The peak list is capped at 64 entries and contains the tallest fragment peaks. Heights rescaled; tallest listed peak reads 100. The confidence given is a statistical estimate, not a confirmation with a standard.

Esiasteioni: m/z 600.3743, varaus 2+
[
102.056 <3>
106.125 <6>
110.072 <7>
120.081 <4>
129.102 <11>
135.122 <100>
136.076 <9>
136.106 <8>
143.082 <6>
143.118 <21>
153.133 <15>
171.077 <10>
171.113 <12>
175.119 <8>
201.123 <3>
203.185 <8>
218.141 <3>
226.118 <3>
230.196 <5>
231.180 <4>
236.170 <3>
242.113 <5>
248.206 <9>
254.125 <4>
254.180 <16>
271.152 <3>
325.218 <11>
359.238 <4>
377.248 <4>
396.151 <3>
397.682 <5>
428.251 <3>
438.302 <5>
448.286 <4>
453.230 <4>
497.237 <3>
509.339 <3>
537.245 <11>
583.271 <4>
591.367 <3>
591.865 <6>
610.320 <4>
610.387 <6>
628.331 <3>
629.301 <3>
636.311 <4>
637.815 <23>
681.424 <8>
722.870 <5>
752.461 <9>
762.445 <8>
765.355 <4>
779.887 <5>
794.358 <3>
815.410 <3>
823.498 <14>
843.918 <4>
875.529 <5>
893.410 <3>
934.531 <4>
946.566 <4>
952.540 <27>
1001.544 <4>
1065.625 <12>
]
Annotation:
153.133  y1
254.180  y2
325.218  y3
438.302  y4
509.339  y5
610.387  y6
681.424  y7
752.461  y8
823.498  y9
952.540  y10
1065.625  y11
248.206  b2
377.248  b3
448.286  b4
762.445  b8
875.529  b9
946.566  b10
135.122  y1-H2O
136.106  y1-NH3
236.170  y2-H2O
934.531  y10-H2O
230.196  b2-H2O
231.180  b2-NH3
359.238  b3-H2O
591.367  precursor-H2O++
591.865  precursor-NH3++
102.056  Imm-E
Candidate: K(+6)LEAAATALATK(+6), 99%
Modified residues: a heavy SILAC label on K1 and a heavy SILAC label on K12
Precursor error: +1.4 ppm
Matched intensity: 57%
Backbone bonds with an ion: 11 of 11
Protein: Large ribosomal subunit protein uL4 (Rpl4, Q9D8E6)
Location: 353-364
Species: Mus musculus
Observed mass: 1198.734 Da

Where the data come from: The sample derives from Mus musculus. Sample conditions: treatment: pulsed SILAC heavy lysine diet. The peptides come from proteins digested with trypsin. MS/MS fragmentation: HCD.